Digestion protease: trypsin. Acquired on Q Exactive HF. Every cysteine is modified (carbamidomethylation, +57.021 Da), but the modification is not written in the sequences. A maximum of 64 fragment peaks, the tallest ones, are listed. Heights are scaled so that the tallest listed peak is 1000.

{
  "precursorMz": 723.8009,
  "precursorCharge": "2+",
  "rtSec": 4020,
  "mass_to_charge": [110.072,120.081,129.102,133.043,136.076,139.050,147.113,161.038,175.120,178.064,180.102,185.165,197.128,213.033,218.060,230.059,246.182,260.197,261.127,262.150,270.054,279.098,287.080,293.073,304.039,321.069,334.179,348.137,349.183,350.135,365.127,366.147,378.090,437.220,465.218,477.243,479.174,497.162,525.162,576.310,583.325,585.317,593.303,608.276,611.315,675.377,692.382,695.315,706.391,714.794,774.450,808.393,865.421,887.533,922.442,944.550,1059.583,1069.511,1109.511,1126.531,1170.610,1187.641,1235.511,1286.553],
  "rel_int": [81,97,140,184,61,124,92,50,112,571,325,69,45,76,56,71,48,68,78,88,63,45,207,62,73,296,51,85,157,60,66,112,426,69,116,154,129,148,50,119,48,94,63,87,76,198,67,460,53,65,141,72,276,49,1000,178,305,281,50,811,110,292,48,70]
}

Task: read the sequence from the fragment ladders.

Precursor record: m/z 723.8009 | charge 2+ | neutral mass 1445.587 Da.

y-ion ladder, read starting at the C-terminus, from H2O plus a proton (19.018):
y1 175.120: +156.102 = R
y2 262.150: +87.030 = S
y3 349.183: +87.033 = S
y4 477.243: +128.060 = Q
y5 608.276: +131.033 = M
y6 695.315: +87.039 = S
y7 808.393: +113.078 = L/I
y8 865.421: +57.028 = G
y9 922.442: +57.021 = G
y10 1069.511: +147.069 = F
y11 1126.531: +57.020 = G
y12 1286.553: +160.022 = C(+57.02)
From the last y ion up to MH+: 160.04 = C(+57.02)

Start at 1.007 (a proton) and follow the b series from the N-terminus:
b2 321.069: +320.062 = perhaps C(+57.02) + C(+57.02)
b3 378.090: +57.021 = G
b4 525.162: +147.072 = F

For the matched peptide, CCGFGGISMQSSR, the calculated mass is 1445.585 Da. Telling L from I takes more than these masses.

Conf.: almost certain
Labelled peaks: {"Imm-F": 120.081, "a1": 133.043, "y1": 175.120, "int(CG)": 218.060, "y2": 262.150, "a2": 293.073, "b2": 321.069, "y3": 349.183, "int(CGF)": 365.127, "b3": 378.090, "y4": 477.243, "a4": 497.162, "b4": 525.162, "y5": 608.276, "y6": 695.315, "precursor-H2O++": 714.794, "y7": 808.393, "y8": 865.421, "y9": 922.442, "y10": 1069.511, "y11-NH3": 1109.511, "y11": 1126.531, "y12": 1286.553}